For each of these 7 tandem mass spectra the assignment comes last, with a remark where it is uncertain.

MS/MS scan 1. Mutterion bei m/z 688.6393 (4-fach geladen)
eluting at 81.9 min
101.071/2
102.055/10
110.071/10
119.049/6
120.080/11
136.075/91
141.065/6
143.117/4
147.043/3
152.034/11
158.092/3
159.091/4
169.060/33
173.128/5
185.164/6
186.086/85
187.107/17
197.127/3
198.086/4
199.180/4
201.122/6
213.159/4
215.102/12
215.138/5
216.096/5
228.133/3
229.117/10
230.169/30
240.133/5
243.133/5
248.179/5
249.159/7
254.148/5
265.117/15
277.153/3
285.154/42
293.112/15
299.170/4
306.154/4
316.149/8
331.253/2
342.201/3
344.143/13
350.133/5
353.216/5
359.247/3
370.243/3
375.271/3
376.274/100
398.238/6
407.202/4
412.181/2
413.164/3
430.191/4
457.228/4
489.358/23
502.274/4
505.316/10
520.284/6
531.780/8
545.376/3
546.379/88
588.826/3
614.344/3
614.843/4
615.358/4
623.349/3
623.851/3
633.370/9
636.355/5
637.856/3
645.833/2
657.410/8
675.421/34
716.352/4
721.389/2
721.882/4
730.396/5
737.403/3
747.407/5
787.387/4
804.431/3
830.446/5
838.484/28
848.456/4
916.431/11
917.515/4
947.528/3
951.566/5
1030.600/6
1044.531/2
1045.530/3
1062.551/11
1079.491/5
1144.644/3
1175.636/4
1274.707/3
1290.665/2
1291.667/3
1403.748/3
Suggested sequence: GQVLPAHTLLNTVDVELIYEGIK(+229.16)
Confidence: high
Mass error: -5.1 ppm
Backbone bonds with an ion: 15 of 22
Measured neutral mass: 2750.528 Da
Ions assigned: y1 376.274 | y2 489.358 | y3 546.379 | y4 675.421 | y5 838.484 | y6 951.566 | b2 186.086 | b3 285.154 | b4 398.238 | b8 804.431 | b9 917.515 | b10 1030.600 | b11 1144.644 | b12++ 623.349 | b14++ 730.396 | y1-NH3 359.247 | y4-H2O 657.410 | b2-NH3 169.060 | b12-H2O++ 614.344 | b14-H2O++ 721.389 | b14-NH3++ 721.882 | a2 158.092 | a4 370.243 | internal TV-CO 173.128 | internal VL-CO 185.164 | internal VD-CO 187.107 | internal TL-H2O 197.127 | internal NT-H2O 198.086 | internal TV 201.122 | internal VL 213.159 | internal VD 215.102 | internal TL 215.138 | internal NT 216.096 | internal QV 228.133 | internal VE 229.117 | internal EL 243.133 | internal IY-CO 249.159 | internal YE-CO 265.117 | internal IY 277.153 | internal YE 293.112 | internal PAH 306.154 | internal TVD 316.149 | internal VEL 342.201 | internal DVE 344.143 | internal YEG 350.133 | internal PAHT 407.202 | internal NTVD 430.191 | internal DVEL 457.228 | internal PAHTL 520.284 | internal PAHTLL 633.370 | imm. Q 101.071 | imm. E 102.055 | imm. H 110.071 | imm. Y 136.075 | cleaved tag 230.169 | b12-H2O++ M+1 614.843 | b12++ M+1 623.851

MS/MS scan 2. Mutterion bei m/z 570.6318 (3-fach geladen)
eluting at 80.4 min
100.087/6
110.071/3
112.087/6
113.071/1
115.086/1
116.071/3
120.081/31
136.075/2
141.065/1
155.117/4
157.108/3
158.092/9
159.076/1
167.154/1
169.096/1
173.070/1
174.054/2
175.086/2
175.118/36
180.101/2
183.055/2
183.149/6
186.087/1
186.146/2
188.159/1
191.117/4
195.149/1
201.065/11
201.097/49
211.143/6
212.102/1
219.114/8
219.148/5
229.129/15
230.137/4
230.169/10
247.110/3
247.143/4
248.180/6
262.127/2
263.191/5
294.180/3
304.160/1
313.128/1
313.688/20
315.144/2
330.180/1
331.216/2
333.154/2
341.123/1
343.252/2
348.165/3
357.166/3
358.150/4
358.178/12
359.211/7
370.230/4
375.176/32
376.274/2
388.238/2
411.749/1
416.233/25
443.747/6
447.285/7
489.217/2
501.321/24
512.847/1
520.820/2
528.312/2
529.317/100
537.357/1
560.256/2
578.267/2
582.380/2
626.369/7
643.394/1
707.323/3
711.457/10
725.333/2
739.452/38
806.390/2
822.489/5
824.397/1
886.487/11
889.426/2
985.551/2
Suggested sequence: (+229.16)-EGLPLM(+15.99)VFANW(+31.99)R
Confidence: fairly high
Mass error: -4.3 ppm
Backbone bonds with an ion: 9 of 11
Measured neutral mass: 1708.874 Da
Ions assigned: y1 175.118 | y4 578.267 | y5 725.333 | y6 824.397 | b1 359.211 | b2 416.233 | b3 529.317 | b4 626.369 | b5 739.452 | b6 886.487 | b7 985.551 | y1-H2O 157.108 | y1-NH3 158.092 | y2-H2O 375.176 | y3-H2O 489.217 | y4-H2O 560.256 | b6-CH4SO 822.489 | a1 331.216 | a2 388.238 | a3 501.321 | a5 711.457 | internal LP-CO 183.149 | internal AN 186.087 | internal LP 211.143 | internal M(+15.99)V-CO 219.114 | internal VF-CO 219.148 | internal M(+15.99)V 247.110 | internal VF 247.143 | internal FAN 333.154 | internal PLM(+15.99) 358.178 | imm. R-NH3 112.087 | imm. F 120.081 | cleaved tag 230.169

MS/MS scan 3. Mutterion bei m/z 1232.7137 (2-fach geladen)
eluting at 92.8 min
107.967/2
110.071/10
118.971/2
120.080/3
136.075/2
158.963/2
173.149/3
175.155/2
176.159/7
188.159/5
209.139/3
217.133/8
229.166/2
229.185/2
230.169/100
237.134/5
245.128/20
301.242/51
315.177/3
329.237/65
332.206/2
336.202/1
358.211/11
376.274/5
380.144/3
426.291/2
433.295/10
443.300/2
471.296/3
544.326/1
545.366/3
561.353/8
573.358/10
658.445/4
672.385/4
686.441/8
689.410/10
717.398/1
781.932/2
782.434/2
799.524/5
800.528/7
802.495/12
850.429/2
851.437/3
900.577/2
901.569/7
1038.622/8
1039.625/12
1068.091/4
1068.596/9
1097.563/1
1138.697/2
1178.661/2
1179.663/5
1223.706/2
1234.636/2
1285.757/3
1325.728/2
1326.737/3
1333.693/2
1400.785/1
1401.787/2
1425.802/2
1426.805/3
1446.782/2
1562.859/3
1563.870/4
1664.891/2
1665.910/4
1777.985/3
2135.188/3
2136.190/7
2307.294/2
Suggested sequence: (+229.16)-VPFILTYDFVHVIQQGK(+229.16) isolated at M+2
Confidence: high
Backbone bonds with an ion: 15 of 16
Measured neutral mass: 2463.413 Da (M+2 peak)
Ions assigned: y1 376.274 | y2 433.295 | y3 561.353 | y4 689.410 | y5 802.495 | y6 901.569 | y7 1038.622 | y11 1562.859 | y11++ 781.932 | b1 329.237 | b2 426.291 | b3 573.358 | b4 686.441 | b5 799.524 | b6 900.577 | b8 1178.661 | b9 1325.728 | y3-NH3 544.326 | y4-NH3 672.385 | a1 301.242 | a3 545.366 | a4 658.445 | internal VH-CO 209.139 | internal PF-CO 217.133 | internal VH 237.134 | internal PF 245.128 | internal VHV 336.202 | internal PFI 358.211 | internal TYD 380.144 | internal PFIL 471.296 | imm. H 110.071 | imm. F 120.080 | imm. Y 136.075 | cleaved tag 230.169 | y11++ M+1 782.434 | b5 M+1 800.528 | y7 M+1 1039.625 | b8 M+1 1179.663 | b9 M+1 1326.737 | y11 M+1 1563.870

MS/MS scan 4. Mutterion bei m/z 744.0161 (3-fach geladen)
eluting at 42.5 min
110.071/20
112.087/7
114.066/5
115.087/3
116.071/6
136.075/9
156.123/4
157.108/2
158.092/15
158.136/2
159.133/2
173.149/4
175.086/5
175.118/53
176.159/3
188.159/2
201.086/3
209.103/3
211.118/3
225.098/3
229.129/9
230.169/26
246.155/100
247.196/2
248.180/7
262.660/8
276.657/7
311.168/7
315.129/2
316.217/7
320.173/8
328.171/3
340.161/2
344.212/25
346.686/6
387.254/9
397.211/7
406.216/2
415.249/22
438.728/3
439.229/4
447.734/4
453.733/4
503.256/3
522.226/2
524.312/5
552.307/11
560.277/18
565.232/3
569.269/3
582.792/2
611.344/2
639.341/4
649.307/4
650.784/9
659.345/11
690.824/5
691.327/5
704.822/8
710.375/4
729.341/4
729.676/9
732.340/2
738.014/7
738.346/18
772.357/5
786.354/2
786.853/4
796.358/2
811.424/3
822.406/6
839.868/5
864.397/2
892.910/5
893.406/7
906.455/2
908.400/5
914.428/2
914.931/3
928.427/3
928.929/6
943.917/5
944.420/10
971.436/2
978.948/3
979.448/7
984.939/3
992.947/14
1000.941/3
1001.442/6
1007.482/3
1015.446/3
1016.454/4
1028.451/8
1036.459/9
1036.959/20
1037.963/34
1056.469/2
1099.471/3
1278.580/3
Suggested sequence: no peptide assigned
Measured neutral mass: 2229.026 Da

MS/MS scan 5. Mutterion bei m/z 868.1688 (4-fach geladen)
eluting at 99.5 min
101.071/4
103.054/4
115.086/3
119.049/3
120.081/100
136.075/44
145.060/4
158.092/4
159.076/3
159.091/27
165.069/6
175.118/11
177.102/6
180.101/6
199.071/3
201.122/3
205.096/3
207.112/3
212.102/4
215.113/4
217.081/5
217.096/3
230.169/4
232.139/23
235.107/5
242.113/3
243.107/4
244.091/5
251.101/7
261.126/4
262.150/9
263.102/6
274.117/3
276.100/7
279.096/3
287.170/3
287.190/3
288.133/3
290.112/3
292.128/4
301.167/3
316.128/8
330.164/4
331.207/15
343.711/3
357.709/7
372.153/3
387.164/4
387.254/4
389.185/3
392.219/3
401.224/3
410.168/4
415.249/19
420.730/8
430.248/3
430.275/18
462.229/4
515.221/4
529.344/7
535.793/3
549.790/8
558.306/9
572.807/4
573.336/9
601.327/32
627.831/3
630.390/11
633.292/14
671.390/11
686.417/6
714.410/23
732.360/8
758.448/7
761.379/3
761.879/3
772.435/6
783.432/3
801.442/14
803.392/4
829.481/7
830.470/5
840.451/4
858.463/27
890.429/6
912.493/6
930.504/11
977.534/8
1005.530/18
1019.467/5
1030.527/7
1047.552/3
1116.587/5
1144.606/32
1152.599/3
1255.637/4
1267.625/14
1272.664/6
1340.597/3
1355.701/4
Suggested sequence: (+229.16)-GQWLSGFFDYGSFSEIM(+15.99)QPW(+31.99)AQTVVVGR
Confidence: fairly high
Mass error: -5.5 ppm
Backbone bonds with an ion: 20 of 27
Measured neutral mass: 3468.646 Da
Ions assigned: y1 175.118 | y2 232.139 | y3 331.207 | y4 430.275 | y5 529.344 | y6 630.390 | y7 758.448 | y8 829.481 | y9 1047.552 | y10 1144.606 | y10++ 572.807 | y11 1272.664 | b1 287.190 | b2 415.249 | b3 601.327 | b4 714.410 | b5 801.442 | b6 858.463 | b7 1005.530 | b8 1152.599 | b9 1267.625 | y1-NH3 158.092 | y2-NH3 215.113 | y9-NH3 1030.527 | y11-NH3 1255.637 | y11-H2O++ 627.831 | y12-CH4SO 1355.701 | b5-H2O 783.432 | b6-H2O 840.451 | a2 387.254 | a3 573.336 | a4 686.417 | a6 830.470 | a7 977.534 | internal SG 145.060 | internal GF-CO 177.102 | internal SE-H2O 199.071 | internal LS 201.122 | internal GF 205.096 | internal SF-CO 207.112 | internal SE 217.081 | internal SF-H2O 217.096 | internal SF 235.107 | internal DY-CO 251.101 | internal IM(+15.99) 261.126 | internal FD 263.102 | internal SGF-H2O 274.117 | internal M(+15.99)Q 276.100 | internal DY 279.096 | internal PW(+31.99)-CO 288.133 | internal W(+31.99)A 290.112 | internal SGF 292.128 | internal PW(+31.99) 316.128 | internal SEI 330.164 | internal PW(+31.99)A 387.164 | internal IM(+15.99)Q 389.185 | internal FFD 410.168 | internal QPW(+31.99)A 515.221 | imm. Q 101.071 | imm. F 120.081 | imm. Y 136.075 | imm. W 159.091 | cleaved tag 230.169

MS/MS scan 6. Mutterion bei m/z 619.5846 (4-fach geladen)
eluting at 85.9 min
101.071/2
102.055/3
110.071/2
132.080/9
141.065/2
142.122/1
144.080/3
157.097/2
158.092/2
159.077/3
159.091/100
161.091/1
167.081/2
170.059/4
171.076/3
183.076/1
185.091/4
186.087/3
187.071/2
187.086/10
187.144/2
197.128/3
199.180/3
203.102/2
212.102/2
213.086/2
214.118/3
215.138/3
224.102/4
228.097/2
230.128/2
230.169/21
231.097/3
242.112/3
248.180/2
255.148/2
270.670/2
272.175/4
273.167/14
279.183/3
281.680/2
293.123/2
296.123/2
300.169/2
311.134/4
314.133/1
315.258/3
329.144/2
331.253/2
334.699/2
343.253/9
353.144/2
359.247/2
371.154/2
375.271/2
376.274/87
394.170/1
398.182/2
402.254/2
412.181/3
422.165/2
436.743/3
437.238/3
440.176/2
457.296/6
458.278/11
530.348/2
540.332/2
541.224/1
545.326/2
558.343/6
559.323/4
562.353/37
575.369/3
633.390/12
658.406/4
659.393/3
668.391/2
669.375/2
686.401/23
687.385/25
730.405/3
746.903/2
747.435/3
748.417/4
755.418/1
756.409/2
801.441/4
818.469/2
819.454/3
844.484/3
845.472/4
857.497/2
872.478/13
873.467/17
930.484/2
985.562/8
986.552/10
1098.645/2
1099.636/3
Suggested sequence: not identified
Measured neutral mass: 2474.309 Da

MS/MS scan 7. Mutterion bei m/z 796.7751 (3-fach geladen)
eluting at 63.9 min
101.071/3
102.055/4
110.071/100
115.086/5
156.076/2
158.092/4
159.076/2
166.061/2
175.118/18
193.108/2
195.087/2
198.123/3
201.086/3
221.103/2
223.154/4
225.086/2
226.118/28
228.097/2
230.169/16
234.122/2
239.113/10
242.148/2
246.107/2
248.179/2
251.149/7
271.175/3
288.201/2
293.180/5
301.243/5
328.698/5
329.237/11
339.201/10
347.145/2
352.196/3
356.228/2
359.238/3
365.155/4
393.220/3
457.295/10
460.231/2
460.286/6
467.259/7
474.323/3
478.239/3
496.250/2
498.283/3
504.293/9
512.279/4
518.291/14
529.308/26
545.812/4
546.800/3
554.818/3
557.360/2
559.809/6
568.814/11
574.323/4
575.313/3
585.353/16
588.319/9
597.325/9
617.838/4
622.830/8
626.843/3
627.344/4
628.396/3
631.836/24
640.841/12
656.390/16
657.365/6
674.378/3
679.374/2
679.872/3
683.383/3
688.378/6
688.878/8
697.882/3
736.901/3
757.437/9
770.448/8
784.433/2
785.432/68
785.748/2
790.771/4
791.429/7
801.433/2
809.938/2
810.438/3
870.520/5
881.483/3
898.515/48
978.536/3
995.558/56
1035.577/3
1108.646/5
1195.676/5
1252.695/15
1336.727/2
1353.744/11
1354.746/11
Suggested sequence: (+229.16)-VQQAELHTGSLPQIQS(-18.01)TALR
Confidence: fairly high
Mass error: -3.7 ppm
Backbone bonds with an ion: 18 of 19
Measured neutral mass: 2387.303 Da
Ions assigned: y1 175.118 | y2 288.201 | y3 359.238 | y4 460.286 | y5 529.308 | y6 657.365 | y7 770.448 | y9 995.558 | y9++ 498.283 | y10 1108.646 | y11 1195.676 | y12 1252.695 | y13 1353.744 | b1 329.237 | b2 457.295 | b3 585.353 | b4 656.390 | b5 785.432 | b6 898.515 | b7 1035.577 | b7++ 518.291 | b8++ 568.814 | b9++ 597.325 | b10++ 640.841 | b13++ 809.938 | y1-NH3 158.092 | y2-NH3 271.175 | y5-NH3 512.279 | y9-NH3 978.536 | y13-NH3 1336.727 | b6-NH3 881.483 | b8-H2O++ 559.809 | b9-H2O++ 588.319 | b10-H2O++ 631.836 | b11-H2O++ 688.378 | b12-H2O++ 736.901 | a1 301.243 | a3 557.360 | a4 628.396 | a5 757.437 | a6 870.520 | precursor-H2O+++ 790.771 | internal TG 159.076 | internal PQ-CO 198.123 | internal AE 201.086 | internal HT-H2O 221.103 | internal LH-CO 223.154 | internal PQ 226.118 | internal TGS-H2O 228.097 | internal HT 239.113 | internal QI 242.148 | internal TGS 246.107 | internal LH 251.149 | internal LPQ 339.201 | internal LHT 352.196 | internal PQIQ 467.259 | imm. Q 101.071 | imm. E 102.055 | imm. H 110.071 | cleaved tag 230.169 | b11-H2O++ M+1 688.878 | b13++ M+1 810.438 | y13 M+1 1354.746

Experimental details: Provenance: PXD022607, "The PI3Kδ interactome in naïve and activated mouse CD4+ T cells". The analysed material came from Mus musculus. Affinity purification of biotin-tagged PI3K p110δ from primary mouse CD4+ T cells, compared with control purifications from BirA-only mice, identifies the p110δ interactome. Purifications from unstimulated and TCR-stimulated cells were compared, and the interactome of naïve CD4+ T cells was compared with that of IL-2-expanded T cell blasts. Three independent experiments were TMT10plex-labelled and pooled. Recorded for this sample: material: CD4+ T cell blasts; extract: streptavidin affinity purification; mixed: p110δ-AviTag vs control pull-down, unstimulated vs TCR-stimulated. Peptides were produced with trypsin as the protease. Setup: Q Exactive Plus, HCD.